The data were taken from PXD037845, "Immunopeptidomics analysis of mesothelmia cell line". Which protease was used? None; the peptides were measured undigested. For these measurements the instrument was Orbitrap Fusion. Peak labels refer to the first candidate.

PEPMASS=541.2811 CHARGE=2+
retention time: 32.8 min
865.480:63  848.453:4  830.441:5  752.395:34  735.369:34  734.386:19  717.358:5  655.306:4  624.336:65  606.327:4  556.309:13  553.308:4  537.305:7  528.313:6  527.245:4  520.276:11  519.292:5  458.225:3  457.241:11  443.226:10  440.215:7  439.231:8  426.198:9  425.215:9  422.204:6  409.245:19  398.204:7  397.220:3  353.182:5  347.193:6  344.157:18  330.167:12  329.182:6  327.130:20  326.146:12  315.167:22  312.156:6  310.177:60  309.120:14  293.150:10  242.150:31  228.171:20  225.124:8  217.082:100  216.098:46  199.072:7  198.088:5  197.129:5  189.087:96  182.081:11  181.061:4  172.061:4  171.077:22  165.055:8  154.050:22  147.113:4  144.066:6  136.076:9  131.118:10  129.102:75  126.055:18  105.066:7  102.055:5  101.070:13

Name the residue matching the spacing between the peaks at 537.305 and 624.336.
The observed gap, 87.031, agrees with the residue mass of serine (S), 87.032.

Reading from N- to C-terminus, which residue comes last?
Y, that is, tyrosine.

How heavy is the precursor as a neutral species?
With 1.00728 as the proton mass, (m/z − 1.00728) × 2 = 1080.548 Da.

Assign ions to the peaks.
y1 +Y: 182.08
y2 +K: 310.18
y4 +LN: 537.31
y5 +S: 624.34
b2 +QL: 242.15
b4 +ES: 458.23
y2-NH3: 293.15
y4-H2O: 519.29
y4-NH3: 520.28
y5-H2O: 606.33
b2-NH3: 225.12
b3-H2O: 353.18
b4-H2O: 440.22
b5-H2O: 527.25
a1: 101.07
internal LES-H2O: 312.16
internal SLN: 315.17
internal LES: 330.17
E immonium: 102.06
Y immonium: 136.08

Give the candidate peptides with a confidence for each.
QLESSLNKY (high, 85%); or QLSESLNKY (very low, 10%)
The peaks leave doubt about the order of one residue pair.

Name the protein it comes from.
Polyamine-modulated factor 1-binding protein 1 (PMFBP1, Q8TBY8), residues 675 to 683.

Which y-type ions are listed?
y1, y2, y4 and y5.

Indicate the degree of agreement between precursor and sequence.
The computed m/z is 541.2798; the error is therefore +2.3 ppm.